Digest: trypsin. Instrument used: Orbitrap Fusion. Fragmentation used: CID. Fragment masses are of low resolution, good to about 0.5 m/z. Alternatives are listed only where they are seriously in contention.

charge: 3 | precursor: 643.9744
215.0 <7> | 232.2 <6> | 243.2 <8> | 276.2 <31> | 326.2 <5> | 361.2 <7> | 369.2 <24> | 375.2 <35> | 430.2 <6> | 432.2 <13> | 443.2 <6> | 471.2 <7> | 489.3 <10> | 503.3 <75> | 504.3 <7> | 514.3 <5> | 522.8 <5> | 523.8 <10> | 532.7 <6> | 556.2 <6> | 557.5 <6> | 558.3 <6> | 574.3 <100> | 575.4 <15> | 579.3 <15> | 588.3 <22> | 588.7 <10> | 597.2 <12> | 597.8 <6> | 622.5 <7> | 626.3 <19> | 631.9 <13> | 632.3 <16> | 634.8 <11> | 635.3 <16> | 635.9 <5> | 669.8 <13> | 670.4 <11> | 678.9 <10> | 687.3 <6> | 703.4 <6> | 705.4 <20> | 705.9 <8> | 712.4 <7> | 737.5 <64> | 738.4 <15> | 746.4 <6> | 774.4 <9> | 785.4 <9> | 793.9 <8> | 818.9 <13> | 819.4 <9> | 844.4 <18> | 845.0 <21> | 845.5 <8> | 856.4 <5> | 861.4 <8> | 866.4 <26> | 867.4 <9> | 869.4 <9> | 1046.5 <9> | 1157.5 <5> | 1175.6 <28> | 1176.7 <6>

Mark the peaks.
{"276.2": "y2+", "375.2": "y3+", "503.3": "y4+", "574.3": "y5+", "737.5": "y6+", "369.2": "y6++", "866.4": "y7+", "712.4": "y12++", "793.9": "y13++", "844.4": "y14++", "243.2": "b2+", "635.3": "b5+", "532.7": "b9++", "597.2": "b10++", "678.9": "b11++", "703.4": "y12-H2O++", "326.2": "b3-H2O+", "746.4": "b6-H2O+", "861.4": "b7-H2O+", "1046.5": "b9-H2O+", "588.3": "b10-H2O++", "669.8": "b11-H2O++", "705.4": "b12-H2O++", "818.9": "b14-H2O++", "869.4": "b15-H2O++", "215.0": "a2+", "523.8": "b9-H2O++ or y13-H2O+++", "504.3": "y4+ M+1", "575.4": "y5+ M+1", "738.4": "y6+ M+1", "867.4": "y7+ M+1"}

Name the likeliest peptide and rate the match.
ELTYKEDGQEYAQVTR (confident)

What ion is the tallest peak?
Ion: y5+. m/z: 574.3. Corresponds to the last 5 residues (AQVTR), charge 1+.